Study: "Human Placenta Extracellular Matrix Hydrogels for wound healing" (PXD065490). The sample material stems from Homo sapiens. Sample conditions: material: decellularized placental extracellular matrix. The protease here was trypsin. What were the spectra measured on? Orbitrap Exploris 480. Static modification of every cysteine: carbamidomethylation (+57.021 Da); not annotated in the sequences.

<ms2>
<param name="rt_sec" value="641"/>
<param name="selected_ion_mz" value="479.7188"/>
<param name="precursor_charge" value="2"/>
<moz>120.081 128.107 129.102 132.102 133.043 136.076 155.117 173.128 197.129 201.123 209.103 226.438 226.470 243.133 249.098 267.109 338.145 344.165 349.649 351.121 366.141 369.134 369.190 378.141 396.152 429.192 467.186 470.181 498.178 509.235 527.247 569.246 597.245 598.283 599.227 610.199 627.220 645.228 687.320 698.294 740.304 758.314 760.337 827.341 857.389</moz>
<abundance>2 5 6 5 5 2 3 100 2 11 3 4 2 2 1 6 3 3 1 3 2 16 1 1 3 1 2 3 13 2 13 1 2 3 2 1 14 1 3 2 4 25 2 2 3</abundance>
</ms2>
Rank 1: TVCAHEEL
Probability correct: 99%
Modified residues: only the fixed ones
Elemental formula: C39H63N11O15S
Precursor error: +0.5 ppm
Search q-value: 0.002
Protein: Microfibrillar-associated protein 2 (MFAP2, P55001)
Position in protein: 140-147
Measured neutral mass: 957.423 Da
Order taken from the database: none
Fragment matches: 132.102 -> y1 | 133.043 -> imm C(cam) | 173.128 -> a2 | 201.123 -> b2 | 209.103 -> AH internal | 243.133 -> y2-18 | 249.098 -> HE-18 internal | 267.109 -> HE internal | 338.145 -> AHE internal | 349.649 -> b6^2 | 369.134 -> CAH internal | 378.141 -> HEE-18 internal | 396.152 -> HEE internal | 429.192 -> y7^2 | 467.186 -> AHEE internal | 498.178 -> CAHE internal | 509.235 -> y4-18 | 527.247 -> y4 | 569.246 -> b5 | 598.283 -> y5 | 698.294 -> b6 | 740.304 -> y6-18 | 758.314 -> y6 | 827.341 -> b7 | 857.389 -> y7